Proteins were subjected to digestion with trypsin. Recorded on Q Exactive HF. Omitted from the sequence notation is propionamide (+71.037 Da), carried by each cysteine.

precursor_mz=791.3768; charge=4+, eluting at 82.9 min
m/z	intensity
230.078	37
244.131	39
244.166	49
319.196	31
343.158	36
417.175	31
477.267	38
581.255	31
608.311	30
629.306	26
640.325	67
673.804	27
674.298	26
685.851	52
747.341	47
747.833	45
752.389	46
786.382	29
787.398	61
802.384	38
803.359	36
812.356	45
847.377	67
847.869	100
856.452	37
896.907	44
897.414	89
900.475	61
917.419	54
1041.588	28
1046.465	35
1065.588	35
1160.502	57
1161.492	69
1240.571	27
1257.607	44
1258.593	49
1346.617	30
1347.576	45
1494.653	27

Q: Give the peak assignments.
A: 319.20 = y3, 477.27 = y5, 608.31 = y6, 802.38 = y8, 1160.50 = y11, 1346.62 = y13, 673.80 = y13 2+, 747.34 = y14 2+, 847.38 = y16 2+, 896.91 = y17 2+, 244.13 = b2, 640.33 = b6, 787.40 = b7, 900.48 = b8, 1257.61 = b11, 629.31 = b11 2+, 685.85 = b12 2+, 803.36 = y15-NH3 2+, 1240.57 = b11-NH3, 230.08 = int DN, 343.16 = int DNI, 897.41 = y17 2+ M+1

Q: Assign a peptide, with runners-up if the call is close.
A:
1. KDPEGLFLQDNIVAEFSVDENGHMSATAK, good, 90%

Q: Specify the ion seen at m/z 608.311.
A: The signal at m/z 608.311 corresponds to y6, namely the last 6 residues (MSATAK), charge 1+.

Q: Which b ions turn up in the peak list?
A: b2, b6, b7, b8, b11 and b12.

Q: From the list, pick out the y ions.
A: y3, y5, y6, y8, y11, y13, y14, y16 and y17.

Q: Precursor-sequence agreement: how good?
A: The error is -6.1 ppm, given a calculated m/z of 791.3817.